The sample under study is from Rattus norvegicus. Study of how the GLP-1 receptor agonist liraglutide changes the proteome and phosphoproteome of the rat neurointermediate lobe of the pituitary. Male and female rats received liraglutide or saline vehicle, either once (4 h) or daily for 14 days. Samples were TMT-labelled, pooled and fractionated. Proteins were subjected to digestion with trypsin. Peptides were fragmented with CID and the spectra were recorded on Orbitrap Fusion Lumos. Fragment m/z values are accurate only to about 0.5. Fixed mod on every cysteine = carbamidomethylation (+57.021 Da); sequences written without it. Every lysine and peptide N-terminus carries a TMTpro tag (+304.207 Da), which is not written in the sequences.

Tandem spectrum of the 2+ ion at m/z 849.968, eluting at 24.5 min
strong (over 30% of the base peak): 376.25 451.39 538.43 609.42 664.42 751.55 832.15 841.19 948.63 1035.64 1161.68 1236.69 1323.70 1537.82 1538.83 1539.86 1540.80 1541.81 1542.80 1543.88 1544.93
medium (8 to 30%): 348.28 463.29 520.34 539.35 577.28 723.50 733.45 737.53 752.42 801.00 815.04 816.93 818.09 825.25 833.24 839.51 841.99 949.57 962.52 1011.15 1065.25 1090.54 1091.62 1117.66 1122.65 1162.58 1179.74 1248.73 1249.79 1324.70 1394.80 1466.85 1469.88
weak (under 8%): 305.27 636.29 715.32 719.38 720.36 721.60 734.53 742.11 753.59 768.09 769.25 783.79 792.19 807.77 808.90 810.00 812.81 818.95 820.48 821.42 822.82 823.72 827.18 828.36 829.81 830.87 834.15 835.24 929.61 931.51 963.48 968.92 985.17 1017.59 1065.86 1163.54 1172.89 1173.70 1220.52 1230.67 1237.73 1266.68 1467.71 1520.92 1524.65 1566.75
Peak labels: 451.39 [y1], 538.43 [y2], 609.42 [y3], 737.53 [y4], 948.63 [y6], 1035.64 [y7], 1122.65 [y8], 1179.74 [y9], 1236.69 [y10], 1323.70 [y11], 376.25 [b1], 463.29 [b2], 520.34 [b3], 577.28 [b4], 664.42 [b5], 751.55 [b6], 962.52 [b8], 1090.54 [b9], 1161.68 [b10], 1248.73 [b11], 931.51 [y6-NH3], 1017.59 [y7-H2O], 733.45 [b6-H2O], 1230.67 [b11-H2O], 348.28 [a1], 723.50 [a6], 820.48 [a7], 841.19 [precursor-H2O++], 539.35 [y2 isotope], 734.53 [b6-H2O isotope], 752.42 [b6 isotope], 949.57 [y6 isotope], 963.48 [b8 isotope], 1091.62 [b9 isotope], 1162.58 [b10 isotope], 1237.73 [y10 isotope], 1249.79 [b11 isotope], 1324.70 [y11 isotope]
Top candidate: ASGGSSPNQASK (confident)
Modified residues: only the fixed ones; Elemental formula: C58[13C]14H121N17[15N]4O25; Calculated mass: 1697.9194 Da; Share of listed intensity explained: 54%; Backbone bonds with an ion: 10 of 11; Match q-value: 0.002; Species: Rattus norvegicus; Neutral mass: 1697.921 Da; Residues the ladder does not order: P7-N8